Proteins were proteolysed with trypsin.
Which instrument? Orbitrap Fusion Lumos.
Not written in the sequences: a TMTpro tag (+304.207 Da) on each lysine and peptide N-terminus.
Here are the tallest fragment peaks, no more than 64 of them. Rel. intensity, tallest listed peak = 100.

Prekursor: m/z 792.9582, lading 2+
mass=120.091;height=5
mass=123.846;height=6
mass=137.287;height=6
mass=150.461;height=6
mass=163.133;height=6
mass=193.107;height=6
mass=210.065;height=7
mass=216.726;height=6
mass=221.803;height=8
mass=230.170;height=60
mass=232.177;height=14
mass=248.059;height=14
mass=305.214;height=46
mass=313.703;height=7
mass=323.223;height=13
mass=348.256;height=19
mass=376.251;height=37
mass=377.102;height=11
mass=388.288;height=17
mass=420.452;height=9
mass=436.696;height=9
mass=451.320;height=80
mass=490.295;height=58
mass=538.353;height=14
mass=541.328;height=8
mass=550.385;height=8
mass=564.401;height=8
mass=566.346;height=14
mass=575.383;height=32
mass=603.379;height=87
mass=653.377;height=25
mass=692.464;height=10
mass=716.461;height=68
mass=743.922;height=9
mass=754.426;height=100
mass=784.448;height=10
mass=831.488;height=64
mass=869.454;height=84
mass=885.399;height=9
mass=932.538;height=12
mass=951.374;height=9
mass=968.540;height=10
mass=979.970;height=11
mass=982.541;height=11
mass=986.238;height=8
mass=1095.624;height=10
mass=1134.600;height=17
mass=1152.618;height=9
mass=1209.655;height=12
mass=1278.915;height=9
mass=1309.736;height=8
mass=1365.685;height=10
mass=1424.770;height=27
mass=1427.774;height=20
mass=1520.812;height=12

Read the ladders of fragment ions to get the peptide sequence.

From precursor m/z 792.9582 and charge 2+, the neutral mass comes to 1583.902 Da.

y fragments, read from the C-terminus, starting with one water and one proton (19.018):
y1 451.320: +432.302 = K(+304.21)
y2 566.346: +115.026 = D
y3 653.377: +87.031 = S
y4 754.426: +101.049 = T
y5 869.454: +115.028 = D
y6 982.541: +113.087 = L/I
From the final y ion to the full peptide (MH+): 602.37 = a gap (residues unknown)

b-ion series, N-terminus onward, starting at 1.007 (a proton):
b 603.379: +602.372 = a gap (residues unknown)
b 716.461: +113.082 = L/I
b 831.488: +115.027 = D
b 932.538: +101.050 = T
b 1134.600: +202.062 = a mass that would fit A + M, or C + V, or D + S
From the last b ion to the whole peptide (MH+ - H2O): 432.30 = K(+304.21)

Putting the steps together: {602.372}LDTSDK. This is not a full sequence. L = Leu or Ile.

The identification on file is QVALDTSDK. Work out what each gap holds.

[+304.2071]-QVA weighs 602.371, for the gap of 602.372.
Whole peptide: calculated 1583.902 Da, measured 1583.902.

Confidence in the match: very strong
Peak annotations: cleaved tag = 305.214; y1 = 451.320; y2 = 566.346; a3 = 575.383; b3 = 603.379; y3 = 653.377; b4 = 716.461; y4 = 754.426; precursor-NH3²⁺ = 784.448; b5 = 831.488; y5 = 869.454; b6 = 932.538; y6 = 982.541; b8 = 1134.600